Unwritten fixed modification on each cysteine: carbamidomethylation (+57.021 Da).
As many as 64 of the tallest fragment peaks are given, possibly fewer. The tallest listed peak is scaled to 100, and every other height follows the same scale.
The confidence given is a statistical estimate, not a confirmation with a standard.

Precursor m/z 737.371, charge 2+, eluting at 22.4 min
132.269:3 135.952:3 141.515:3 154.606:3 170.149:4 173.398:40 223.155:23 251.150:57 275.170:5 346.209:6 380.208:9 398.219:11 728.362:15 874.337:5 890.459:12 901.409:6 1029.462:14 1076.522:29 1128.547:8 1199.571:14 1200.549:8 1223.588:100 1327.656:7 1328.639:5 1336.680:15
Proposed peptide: HLFGETSEQVAQK
Estimated confidence: 99%
Modifications: none
Molecular formula: C64H100N18O22
Theoretical neutral mass: 1472.7260 Da
Bonds covered: 8 of 12
Source protein: Triosephosphate isomerase (tpiA, A0A0D8FUA2)
Species: Ferrimicrobium acidiphilum
Residues whose order the peaks leave open: G4-E5, T6-E8, Q12-K13
Annotated peaks:
132.269 3 unknown
135.952 3 unknown
141.515 3 unknown
154.606 3 unknown
170.149 4 unknown
173.398 40 unknown
223.155 23 a2
251.150 57 b2
275.170 5 y2
346.209 6 y3
380.208 9 b3-18
398.219 11 b3
728.362 15 p-18^2
874.337 5 unknown
890.459 12 y8
901.409 6 b8
1029.462 14 b9
1076.522 29 y10
1128.547 8 b10
1199.571 14 b11
1200.549 8 unknown
1223.588 100 y11
1327.656 7 unknown
1328.639 5 unknown
1336.680 15 y12

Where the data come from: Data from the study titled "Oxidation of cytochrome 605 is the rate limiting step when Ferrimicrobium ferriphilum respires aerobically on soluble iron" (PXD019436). organism=Ferrimicrobium acidiphilum DSM 19497. Recorded for this sample: run type: fraction series; strain: DSM 19497; material: cells; fraction: basic reverse phase fraction 06. Enzyme: trypsin. The spectra come from Orbitrap Fusion, and fragmentation was by HCD.